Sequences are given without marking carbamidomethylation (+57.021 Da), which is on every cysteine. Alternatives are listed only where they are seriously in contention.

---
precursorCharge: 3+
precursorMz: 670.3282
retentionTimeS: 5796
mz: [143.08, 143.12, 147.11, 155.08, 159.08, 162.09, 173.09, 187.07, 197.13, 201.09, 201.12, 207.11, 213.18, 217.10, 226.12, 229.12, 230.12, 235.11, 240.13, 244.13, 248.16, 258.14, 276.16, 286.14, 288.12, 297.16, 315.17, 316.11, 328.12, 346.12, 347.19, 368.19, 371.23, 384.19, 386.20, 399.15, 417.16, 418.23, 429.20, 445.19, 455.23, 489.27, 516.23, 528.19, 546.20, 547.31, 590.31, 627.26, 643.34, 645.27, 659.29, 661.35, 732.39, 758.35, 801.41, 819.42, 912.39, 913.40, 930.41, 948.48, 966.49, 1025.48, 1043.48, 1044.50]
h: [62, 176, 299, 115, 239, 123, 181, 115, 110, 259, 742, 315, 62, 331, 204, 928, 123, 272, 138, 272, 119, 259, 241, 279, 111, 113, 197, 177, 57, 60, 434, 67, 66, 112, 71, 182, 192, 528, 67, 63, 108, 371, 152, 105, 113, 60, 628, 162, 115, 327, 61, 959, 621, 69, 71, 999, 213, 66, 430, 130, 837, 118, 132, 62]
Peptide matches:
  VETDAELDGIFSAATAAAEK (secure, 99%)
Mods: none | Molecular formula: C86H137N21O34 | Theoretical neutral mass: 2007.9637 Da | Precursor mass error: -0.5 ppm | Observed mass: 2007.963 Da
Marked peaks:
y1: 147.11
y2: 276.16
y3: 347.19
y4: 418.23
y5: 489.27
y6: 590.31
y7: 661.35
y8: 732.39
y9: 819.42
y10: 966.49
b2: 229.12
b4: 445.19
b5: 516.23
b6: 645.27
b7: 758.35
b9: 930.41
y2-H2O: 258.14
y7-H2O: 643.34
y9-H2O: 801.41
y10-H2O: 948.48
b6-H2O: 627.26
b9-H2O: 912.39
b10-H2O: 1025.48
a2: 201.12
int AA: 143.08
int AT-H2O: 155.08
int SA: 159.08
int AT: 173.09
int DA: 187.07
int AE: 201.09
int FS-CO: 207.11
int AAT-H2O: 226.12
int FS: 235.11
int AAT: 244.13
int LDG: 286.14
int TDA: 288.12
int AATA: 315.17
int DAE: 316.11
int ETD-H2O: 328.12
int ETD: 346.12
int ETDA: 417.16
int DAEL: 429.20

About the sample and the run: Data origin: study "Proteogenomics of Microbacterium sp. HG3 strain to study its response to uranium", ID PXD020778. Sample source (organism): Microbacterium sp. Sample details: strain: HG3. Digest: trypsin. Which instrument? Q Exactive HF.